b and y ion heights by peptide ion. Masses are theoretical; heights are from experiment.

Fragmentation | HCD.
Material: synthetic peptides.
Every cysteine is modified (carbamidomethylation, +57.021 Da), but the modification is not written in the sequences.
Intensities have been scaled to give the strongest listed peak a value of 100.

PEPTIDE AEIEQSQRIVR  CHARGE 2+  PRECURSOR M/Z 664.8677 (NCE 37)
mz:175.119 ab:100 y(1);
mz:201.087 ab:93 b(2);
mz:274.187 ab:17 y(2);
mz:314.171 ab:24 b(3);
mz:336.219 ab:3 y(5)^2;
mz:379.735 ab:5 y(6)^2;
mz:387.271 ab:19 y(3);
mz:443.214 ab:10 b(4);
mz:443.764 ab:48 y(7)^2;
mz:471.736 ab:6 b(8)^2;
mz:508.286 ab:9 y(8)^2;
mz:543.373 ab:2 y(4);
mz:564.828 ab:72 y(9)^2;
mz:571.272 ab:3 b(5);
mz:629.349 ab:7 y(10)^2;
mz:658.304 ab:2 b(6);
mz:671.431 ab:2 y(5);
mz:758.463 ab:6 y(6);
mz:786.363 ab:1 b(7);
mz:886.522 ab:5 y(7);
mz:942.464 ab:19 b(8);
mz:1015.564 ab:6 y(8);
mz:1055.548 ab:11 b(9);
mz:1128.648 ab:2 y(9);
mz:1154.616 ab:17 b(10)

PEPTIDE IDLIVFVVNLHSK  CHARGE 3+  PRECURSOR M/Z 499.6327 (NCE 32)
mz:147.113 ab:5 y(1);
mz:229.118 ab:95 b(2);
mz:234.145 ab:12 y(2);
mz:342.202 ab:85 b(3);
mz:349.203 ab:6 y(6)^2;
mz:371.204 ab:38 y(3);
mz:398.737 ab:5 y(7)^2;
mz:455.286 ab:9 b(4);
mz:472.272 ab:17 y(8)^2;
mz:484.288 ab:18 y(4);
mz:521.806 ab:13 y(9)^2;
mz:554.355 ab:9 b(5);
mz:578.348 ab:4 y(10)^2;
mz:598.331 ab:57 y(5);
mz:697.399 ab:90 y(6);
mz:701.423 ab:7 b(6);
mz:796.468 ab:75 y(7);
mz:943.536 ab:100 y(8);
mz:1042.604 ab:59 y(9);
mz:1155.688 ab:6 y(10)

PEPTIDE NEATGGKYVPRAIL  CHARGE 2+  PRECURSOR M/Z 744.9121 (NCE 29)
mz:132.102 ab:3 y(1);
mz:244.093 ab:100 b(2);
mz:245.186 ab:3 y(2);
mz:315.130 ab:48 b(3);
mz:416.178 ab:19 b(4);
mz:472.324 ab:4 y(4);
mz:473.199 ab:4 b(5);
mz:480.305 ab:2 y(8)^2;
mz:508.816 ab:2 y(9)^2;
mz:530.221 ab:4 b(6);
mz:537.327 ab:11 y(10)^2;
mz:569.377 ab:93 y(5);
mz:587.304 ab:7 b(11)^2;
mz:587.851 ab:38 y(11)^2;
mz:622.823 ab:10 b(12)^2;
mz:623.369 ab:54 y(12)^2;
mz:658.315 ab:6 b(7);
mz:668.445 ab:36 y(6);
mz:679.365 ab:26 b(13)^2;
mz:687.891 ab:17 y(13)^2;
mz:821.379 ab:16 b(8);
mz:831.509 ab:69 y(7);
mz:920.447 ab:21 b(9);
mz:959.604 ab:14 y(8);
mz:1016.625 ab:24 y(9);
mz:1073.647 ab:63 y(10);
mz:1174.694 ab:50 y(11);
mz:1245.731 ab:19 y(12)

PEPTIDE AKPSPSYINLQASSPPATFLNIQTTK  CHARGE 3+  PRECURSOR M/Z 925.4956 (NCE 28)
mz:147.113 ab:2 y(1);
mz:200.139 ab:6 b(2);
mz:248.160 ab:2 y(2);
mz:349.208 ab:2 y(3);
mz:384.224 ab:1 b(4);
mz:477.267 ab:4 y(4);
mz:479.753 ab:2 b(9)^2;
mz:536.295 ab:4 b(10)^2;
mz:600.325 ab:5 b(11)^2;
mz:617.346 ab:7 y(11)^2;
mz:635.843 ab:4 b(12)^2;
mz:665.872 ab:100 y(12)^2;
mz:704.394 ab:5 y(6);
mz:709.388 ab:3 y(13)^2;
mz:722.875 ab:2 b(14)^2;
mz:731.372 ab:2 b(7);
mz:817.478 ab:3 y(7);
mz:844.456 ab:4 b(8);
mz:855.446 ab:2 b(17)^2;
mz:958.499 ab:6 b(9);
mz:964.546 ab:4 y(8);
mz:1065.594 ab:4 y(9);
mz:1071.583 ab:6 b(10);
mz:1093.068 ab:2 b(21)^2;
mz:1136.631 ab:3 y(10);
mz:1199.642 ab:3 b(11);
mz:1233.684 ab:16 y(11);
mz:1270.679 ab:4 b(12);
mz:1330.737 ab:24 y(12);
mz:1357.711 ab:2 b(13);
mz:1417.769 ab:4 y(13);
mz:1444.743 ab:15 b(14);
mz:1504.801 ab:3 y(14)

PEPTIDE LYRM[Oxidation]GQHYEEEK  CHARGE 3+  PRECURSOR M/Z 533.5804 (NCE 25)
mz:147.113 ab:3 y(1);
mz:276.155 ab:10 y(2);
mz:277.155 ab:1 b(2);
mz:383.189 ab:1 b(6)^2;
mz:405.198 ab:1 y(3);
mz:417.685 ab:2 y(6)^2;
mz:433.256 ab:1 b(3);
mz:451.719 ab:5 b(7)^2;
mz:510.225 ab:1 y(8)^2;
mz:534.241 ab:100 y(4);
mz:583.743 ab:1 y(9)^2;
mz:597.772 ab:4 b(9)^2;
mz:661.793 ab:1 y(10)^2;
mz:662.293 ab:23 b(10)^2;
mz:697.304 ab:4 y(5);
mz:726.814 ab:10 b(11)^2;
mz:743.325 ab:2 y(11)^2;
mz:765.371 ab:1 b(6);
mz:834.363 ab:1 y(6);
mz:902.430 ab:1 b(7)

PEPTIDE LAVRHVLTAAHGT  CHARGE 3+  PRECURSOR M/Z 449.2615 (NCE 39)
mz:120.066 ab:13 y(1);
mz:177.087 ab:8 y(2);
mz:185.128 ab:20 b(2);
mz:220.653 ab:1 b(4)^2;
mz:279.138 ab:1 y(6)^2;
mz:284.197 ab:3 b(3);
mz:289.182 ab:33 b(5)^2;
mz:314.146 ab:86 y(3);
mz:338.716 ab:37 b(6)^2;
mz:385.183 ab:16 y(4);
mz:395.258 ab:15 b(7)^2;
mz:440.298 ab:85 b(4);
mz:445.782 ab:14 b(8)^2;
mz:453.743 ab:1 y(9)^2;
mz:456.220 ab:15 y(5);
mz:481.301 ab:14 b(9)^2;
mz:516.819 ab:2 b(10)^2;
mz:531.794 ab:1 y(10)^2;
mz:557.268 ab:17 y(6);
mz:577.357 ab:100 b(5);
mz:581.328 ab:2 y(11)^2;
mz:616.847 ab:2 y(12)^2;
mz:670.352 ab:6 y(7);
mz:676.425 ab:26 b(6);
mz:789.509 ab:3 b(7);
mz:890.557 ab:1 b(8);
mz:961.594 ab:3 b(9);
mz:1032.631 ab:2 b(10)

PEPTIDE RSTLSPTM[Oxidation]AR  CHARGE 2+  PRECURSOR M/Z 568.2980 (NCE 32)
mz:175.119 ab:100 y(1);
mz:244.140 ab:9 b(2);
mz:246.156 ab:50 y(2);
mz:345.188 ab:6 b(3);
mz:445.724 ab:13 b(8)^2;
mz:458.272 ab:27 b(4);
mz:545.304 ab:88 b(5);
mz:591.292 ab:17 y(5);
mz:678.324 ab:17 y(6);
mz:743.405 ab:37 b(7);
mz:791.408 ab:8 y(7);
mz:890.440 ab:31 b(8);
mz:892.456 ab:23 y(8);
mz:961.477 ab:32 b(9);
mz:979.488 ab:50 y(9)

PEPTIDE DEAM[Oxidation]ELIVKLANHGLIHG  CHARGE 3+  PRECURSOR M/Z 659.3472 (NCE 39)
mz:213.098 ab:100 y(2);
mz:245.077 ab:100 b(2);
mz:316.114 ab:45 b(3);
mz:317.177 ab:5 y(6)^2;
mz:326.182 ab:20 y(3);
mz:409.717 ab:2 y(8)^2;
mz:439.266 ab:8 y(4);
mz:463.149 ab:7 b(4);
mz:466.259 ab:7 y(9)^2;
mz:496.288 ab:21 y(5);
mz:530.307 ab:17 y(10)^2;
mz:579.841 ab:14 y(11)^2;
mz:592.192 ab:4 b(5);
mz:633.347 ab:17 y(6);
mz:636.383 ab:11 y(12)^2;
mz:672.347 ab:4 b(12)^2;
mz:692.925 ab:6 y(13)^2;
mz:705.276 ab:3 b(6);
mz:747.390 ab:11 y(7);
mz:757.446 ab:6 y(14)^2;
mz:818.427 ab:18 y(8);
mz:931.511 ab:18 y(9);
mz:1059.606 ab:21 y(10);
mz:1158.674 ab:13 y(11)

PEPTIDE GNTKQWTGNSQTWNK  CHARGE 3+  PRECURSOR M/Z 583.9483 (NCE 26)
mz:147.113 ab:25 y(1);
mz:172.072 ab:41 b(2);
mz:261.156 ab:42 y(2);
mz:273.119 ab:17 b(3);
mz:358.180 ab:5 b(6)^2;
mz:382.190 ab:12 y(6)^2;
mz:401.214 ab:4 b(4);
mz:408.704 ab:19 b(7)^2;
mz:439.212 ab:10 y(7)^2;
mz:447.235 ab:41 y(3);
mz:467.723 ab:3 y(8)^2;
mz:494.236 ab:9 b(9)^2;
mz:518.246 ab:11 y(9)^2;
mz:529.273 ab:27 b(5);
mz:537.752 ab:17 b(10)^2;
mz:548.283 ab:73 y(4);
mz:611.286 ab:5 y(10)^2;
mz:652.305 ab:10 b(12)^2;
mz:676.341 ab:43 y(5);
mz:715.352 ab:38 b(6);
mz:739.363 ab:23 y(12)^2;
mz:763.373 ab:73 y(6);
mz:789.887 ab:46 y(13)^2;
mz:802.366 ab:11 b(14)^2;
mz:816.400 ab:24 b(7);
mz:873.421 ab:17 b(8);
mz:877.416 ab:43 y(7);
mz:934.438 ab:100 y(8);
mz:987.464 ab:11 b(9);
mz:1035.485 ab:16 y(9);
mz:1221.565 ab:4 y(10)

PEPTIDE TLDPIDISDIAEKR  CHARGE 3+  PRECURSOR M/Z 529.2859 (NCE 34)
mz:175.119 ab:66 y(1);
mz:215.139 ab:87 b(2);
mz:303.214 ab:27 y(2);
mz:308.692 ab:9 y(5)^2;
mz:330.166 ab:33 b(3);
mz:409.722 ab:15 y(7)^2;
mz:432.257 ab:27 y(3);
mz:466.264 ab:23 y(8)^2;
mz:503.294 ab:47 y(4);
mz:523.777 ab:27 y(9)^2;
mz:580.320 ab:28 y(10)^2;
mz:616.378 ab:33 y(5);
mz:628.846 ab:100 y(11)^2;
mz:686.359 ab:55 y(12)^2;
mz:731.405 ab:24 y(6);
mz:818.437 ab:91 y(7);
mz:931.521 ab:46 y(8);
mz:1046.548 ab:95 y(9);
mz:1159.632 ab:15 y(10)

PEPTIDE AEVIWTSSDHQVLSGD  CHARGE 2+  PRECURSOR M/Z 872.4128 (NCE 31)
mz:134.045 ab:14 y(1);
mz:191.066 ab:9 y(2);
mz:201.087 ab:84 b(2);
mz:278.098 ab:20 y(3);
mz:300.155 ab:100 b(3);
mz:391.182 ab:8 y(4);
mz:413.239 ab:13 b(4);
mz:599.319 ab:12 b(5);
mz:618.309 ab:5 y(6);
mz:870.395 ab:6 y(8);
mz:1044.459 ab:13 y(10);
mz:1145.507 ab:20 y(11);
mz:1254.575 ab:20 b(11);
mz:1331.586 ab:46 y(12);
mz:1353.643 ab:24 b(12);
mz:1444.670 ab:11 y(13);
mz:1466.727 ab:17 b(13)

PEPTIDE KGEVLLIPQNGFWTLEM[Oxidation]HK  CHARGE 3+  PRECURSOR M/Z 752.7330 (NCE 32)
mz:147.113 ab:6 y(1);
mz:186.124 ab:3 b(2);
mz:284.172 ab:13 y(2);
mz:315.166 ab:5 b(3);
mz:387.694 ab:3 y(6)^2;
mz:414.235 ab:10 b(4);
mz:431.207 ab:12 y(3);
mz:480.734 ab:8 y(7)^2;
mz:527.319 ab:24 b(5);
mz:554.268 ab:3 y(8)^2;
mz:560.250 ab:13 y(4);
mz:575.335 ab:12 b(11)^2;
mz:582.779 ab:4 y(9)^2;
mz:640.403 ab:56 b(6);
mz:673.334 ab:20 y(5);
mz:752.356 ab:24 y(12)^2;
mz:753.487 ab:100 b(7);
mz:774.381 ab:35 y(6);
mz:808.898 ab:2 y(13)^2;
mz:850.540 ab:2 b(8);
mz:913.496 ab:1 b(16)^2;
mz:960.461 ab:29 y(7);
mz:978.598 ab:9 b(9);
mz:1107.529 ab:5 y(8);
mz:1149.663 ab:11 b(11);
mz:1164.551 ab:6 y(9);
mz:1278.594 ab:11 y(10);
mz:1296.731 ab:5 b(12);
mz:1482.810 ab:2 b(13);
mz:1503.705 ab:3 y(12)